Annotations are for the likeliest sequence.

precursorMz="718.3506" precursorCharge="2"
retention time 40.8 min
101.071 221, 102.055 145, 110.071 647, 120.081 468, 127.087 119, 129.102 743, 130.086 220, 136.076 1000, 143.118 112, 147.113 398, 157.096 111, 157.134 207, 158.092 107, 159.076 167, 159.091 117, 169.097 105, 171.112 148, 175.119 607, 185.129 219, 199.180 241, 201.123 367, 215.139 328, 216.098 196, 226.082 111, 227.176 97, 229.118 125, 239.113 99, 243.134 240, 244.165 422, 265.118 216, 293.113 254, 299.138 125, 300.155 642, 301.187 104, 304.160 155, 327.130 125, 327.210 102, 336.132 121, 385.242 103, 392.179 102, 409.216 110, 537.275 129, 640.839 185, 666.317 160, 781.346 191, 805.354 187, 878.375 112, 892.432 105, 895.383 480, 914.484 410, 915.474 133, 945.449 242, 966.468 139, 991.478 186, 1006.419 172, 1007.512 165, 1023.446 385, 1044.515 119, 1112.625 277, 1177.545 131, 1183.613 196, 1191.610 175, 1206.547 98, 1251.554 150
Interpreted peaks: 175.119 [y1 +R]; 409.216 [y3 +SF]; 537.275 [y4 +Q]; 666.317 [y5 +E]; 781.346 [y6 +D]; 895.383 [y7 +N]; 1023.446 [y8 +Q]; 1251.554 [y10 +DL]; 185.129 [b2 +LA]; 300.155 [b3 +D]; 158.092 [y1-NH3]; 1006.419 [y8-NH3]; 157.134 [a2]; 101.071 [immonium Q]; 102.055 [immonium E]; 120.081 [immonium F]
Peptide: LADLQNDEQSFR
Chance of being right: 0.90
PTMs: none
Monoisotopic mass: 1434.6739 Da
Share of listed intensity explained: 30%
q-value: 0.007
Order taken from the database: L1-A2, S10-F11

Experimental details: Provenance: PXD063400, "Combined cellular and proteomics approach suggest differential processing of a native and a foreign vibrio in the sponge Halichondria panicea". Sample conditions: organism: Halichondria panicea; material: dissociated sponge cells. Enzyme: trypsin. Which instrument and fragmentation? Q Exactive Plus and HCD.